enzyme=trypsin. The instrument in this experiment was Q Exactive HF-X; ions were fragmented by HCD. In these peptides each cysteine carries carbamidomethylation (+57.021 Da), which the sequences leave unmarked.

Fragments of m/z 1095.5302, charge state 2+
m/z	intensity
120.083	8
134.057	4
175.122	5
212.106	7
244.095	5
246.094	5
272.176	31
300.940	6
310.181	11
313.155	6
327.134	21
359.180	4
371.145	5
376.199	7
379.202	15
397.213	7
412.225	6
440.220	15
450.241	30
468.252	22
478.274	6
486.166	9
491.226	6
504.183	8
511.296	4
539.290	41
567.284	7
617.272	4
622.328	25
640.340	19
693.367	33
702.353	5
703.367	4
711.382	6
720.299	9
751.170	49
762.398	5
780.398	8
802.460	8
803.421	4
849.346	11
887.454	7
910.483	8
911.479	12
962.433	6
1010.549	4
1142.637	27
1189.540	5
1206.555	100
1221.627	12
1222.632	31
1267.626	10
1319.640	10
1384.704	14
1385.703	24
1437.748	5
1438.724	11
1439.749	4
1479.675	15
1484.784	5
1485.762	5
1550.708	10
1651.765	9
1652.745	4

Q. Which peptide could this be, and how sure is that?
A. [Gln->pyro-Glu]-QVVSAATACIPFLENDDSNR
Match probability: 0.99
Also possible: none

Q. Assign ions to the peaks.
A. imm F 120.083, y1 175.122, internal-EN 244.095, b3 310.181, y3 376.199, b4-H2O 379.202, b4 397.213, b5-H2O 450.241, b5 468.252, y4 491.226, a6 511.296, b6 539.290, b7-H2O 622.328, b7 640.340, b8-H2O 693.367, b8 711.382, y6 720.299, y7 849.346, y8 962.433, y10-NH3 1189.540, y10 1206.555, y11 1319.640, y12 1479.675, y13 1550.708, y14 1651.765

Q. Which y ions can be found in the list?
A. y1, y3, y4, y6, y7, y8, y10, y11, y12, y13 and y14.

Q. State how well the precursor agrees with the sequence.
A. A theoretical m/z of 1095.5102 puts the error at +18.2 ppm.